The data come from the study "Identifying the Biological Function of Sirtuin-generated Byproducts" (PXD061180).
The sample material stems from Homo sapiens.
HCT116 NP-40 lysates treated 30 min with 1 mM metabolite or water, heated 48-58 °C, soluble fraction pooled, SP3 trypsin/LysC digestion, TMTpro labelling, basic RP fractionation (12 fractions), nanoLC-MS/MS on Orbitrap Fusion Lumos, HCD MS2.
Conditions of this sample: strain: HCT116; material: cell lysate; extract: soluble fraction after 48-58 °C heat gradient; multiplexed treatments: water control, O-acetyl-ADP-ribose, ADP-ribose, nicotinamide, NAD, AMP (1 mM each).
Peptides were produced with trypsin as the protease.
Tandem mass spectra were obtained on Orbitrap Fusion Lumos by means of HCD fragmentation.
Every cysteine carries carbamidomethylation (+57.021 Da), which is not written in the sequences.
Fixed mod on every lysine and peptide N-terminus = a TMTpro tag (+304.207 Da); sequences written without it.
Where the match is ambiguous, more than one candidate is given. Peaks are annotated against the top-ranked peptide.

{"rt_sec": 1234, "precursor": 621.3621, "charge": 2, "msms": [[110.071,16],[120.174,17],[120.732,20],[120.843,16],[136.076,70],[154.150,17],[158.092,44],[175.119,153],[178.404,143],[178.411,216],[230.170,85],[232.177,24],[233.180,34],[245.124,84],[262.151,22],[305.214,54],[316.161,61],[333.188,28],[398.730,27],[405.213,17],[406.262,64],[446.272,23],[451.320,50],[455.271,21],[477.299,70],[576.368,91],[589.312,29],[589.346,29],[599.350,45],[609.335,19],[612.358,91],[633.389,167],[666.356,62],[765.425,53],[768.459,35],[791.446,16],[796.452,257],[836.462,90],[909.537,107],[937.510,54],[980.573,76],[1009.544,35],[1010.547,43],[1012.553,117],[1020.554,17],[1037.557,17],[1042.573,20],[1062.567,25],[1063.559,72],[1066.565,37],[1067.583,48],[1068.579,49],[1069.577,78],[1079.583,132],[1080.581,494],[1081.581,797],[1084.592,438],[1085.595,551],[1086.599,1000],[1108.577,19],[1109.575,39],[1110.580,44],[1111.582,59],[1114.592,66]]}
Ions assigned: [(175.119, "y1 +R"), (262.151, "y2 +S"), (333.188, "y3 +A"), (446.272, "y4 +L"), (609.335, "y5 +Y"), (666.356, "y6 +G"), (765.425, "y7 +V"), (836.462, "y8 +A"), (406.262, "b1 +T"), (477.299, "b2 +A"), (576.368, "b3 +V"), (633.389, "b4 +G"), (796.452, "b5 +Y"), (909.537, "b6 +L"), (980.573, "b7 +A"), (158.092, "y1-NH3"), (245.124, "y2-NH3"), (316.161, "y3-NH3"), (768.459, "a5"), (612.358, "p-H2O^2"), (405.213, "int. GYLA"), (136.076, "immonium Y"), (305.214, "cleaved tag")]
Plausible peptides:
1. TAVGYLASR (0.99)
Modified residues: only the fixed ones; Explained intensity: 26%; Bond coverage: 8 of 8; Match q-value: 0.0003; Species: Homo sapiens; Peptide ends: one end was not made by the enzyme; Residues whose order the peaks leave open: none